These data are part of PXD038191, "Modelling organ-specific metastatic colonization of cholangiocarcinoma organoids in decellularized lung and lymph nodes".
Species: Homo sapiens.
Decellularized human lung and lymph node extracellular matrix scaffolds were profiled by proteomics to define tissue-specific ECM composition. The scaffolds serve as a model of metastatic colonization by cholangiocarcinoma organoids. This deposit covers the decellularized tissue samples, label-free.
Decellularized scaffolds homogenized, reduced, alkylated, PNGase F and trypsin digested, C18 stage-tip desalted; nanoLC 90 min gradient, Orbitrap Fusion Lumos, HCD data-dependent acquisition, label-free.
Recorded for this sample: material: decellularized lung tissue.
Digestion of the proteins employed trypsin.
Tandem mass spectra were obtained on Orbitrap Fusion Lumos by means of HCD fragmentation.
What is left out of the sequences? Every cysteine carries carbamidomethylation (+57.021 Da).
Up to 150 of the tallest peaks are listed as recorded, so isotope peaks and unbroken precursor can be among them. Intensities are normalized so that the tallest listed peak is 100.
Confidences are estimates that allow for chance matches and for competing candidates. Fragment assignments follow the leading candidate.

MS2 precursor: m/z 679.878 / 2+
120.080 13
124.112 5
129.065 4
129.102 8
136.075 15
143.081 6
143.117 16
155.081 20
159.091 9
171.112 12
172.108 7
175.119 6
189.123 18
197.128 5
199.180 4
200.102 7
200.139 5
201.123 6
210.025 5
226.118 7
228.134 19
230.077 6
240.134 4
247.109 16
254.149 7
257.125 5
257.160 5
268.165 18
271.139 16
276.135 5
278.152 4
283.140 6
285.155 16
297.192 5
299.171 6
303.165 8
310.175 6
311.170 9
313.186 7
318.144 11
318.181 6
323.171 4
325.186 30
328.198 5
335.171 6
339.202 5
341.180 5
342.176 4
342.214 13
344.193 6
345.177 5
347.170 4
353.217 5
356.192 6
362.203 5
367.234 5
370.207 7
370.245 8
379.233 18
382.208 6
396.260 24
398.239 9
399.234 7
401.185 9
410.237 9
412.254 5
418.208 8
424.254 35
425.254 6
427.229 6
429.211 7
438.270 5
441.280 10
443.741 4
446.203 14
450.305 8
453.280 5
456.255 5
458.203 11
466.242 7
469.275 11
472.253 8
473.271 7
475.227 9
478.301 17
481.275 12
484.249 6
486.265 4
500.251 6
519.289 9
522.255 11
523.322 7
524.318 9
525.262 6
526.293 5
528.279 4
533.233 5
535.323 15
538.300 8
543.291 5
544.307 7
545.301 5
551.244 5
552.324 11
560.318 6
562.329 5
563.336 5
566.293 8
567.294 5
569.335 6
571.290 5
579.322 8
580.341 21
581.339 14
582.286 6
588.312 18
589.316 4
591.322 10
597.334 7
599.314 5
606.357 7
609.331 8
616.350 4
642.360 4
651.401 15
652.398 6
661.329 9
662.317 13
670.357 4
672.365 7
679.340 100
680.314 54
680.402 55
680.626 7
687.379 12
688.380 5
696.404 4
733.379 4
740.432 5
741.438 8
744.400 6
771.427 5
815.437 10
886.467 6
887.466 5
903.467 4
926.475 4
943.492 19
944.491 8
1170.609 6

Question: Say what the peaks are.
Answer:
y2 +LG	189.123
y4 +GG	303.165
y6 +GL	473.271
y7 +A	544.307
y9 +GA	672.365
y10 +V	771.427
b2 +AA	143.081
b3 +Q	271.139
b4 +F	418.208
b5 +G	475.227
b6 +L	588.312
b7 +V	687.379
b8 +G	744.400
b9 +A	815.437
b10 +A	886.467
b11 +G	943.492
y2-H2O	171.112
y3-H2O	228.134
y4-H2O	285.155
b5-NH3	458.203
b6-NH3	571.290
b7-NH3	670.357
b11-NH3	926.475
a6	560.318
immonium F	120.080
b6 13C	589.316
b7 13C	688.380
b10 13C	887.466
b11 13C	944.491

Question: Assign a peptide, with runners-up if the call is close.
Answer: AAQFGLVGAAGLGGLG (secure)

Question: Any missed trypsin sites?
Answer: No.

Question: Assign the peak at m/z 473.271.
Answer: The identity of the m/z 473.271 peak is y6: the last 6 residues (GLGGLG), charge 1+.

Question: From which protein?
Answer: Elastin (ELN, P15502), residues 698 to 713.

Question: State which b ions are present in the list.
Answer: b2, b3, b4, b5, b6, b7, b8, b9, b10 and b11.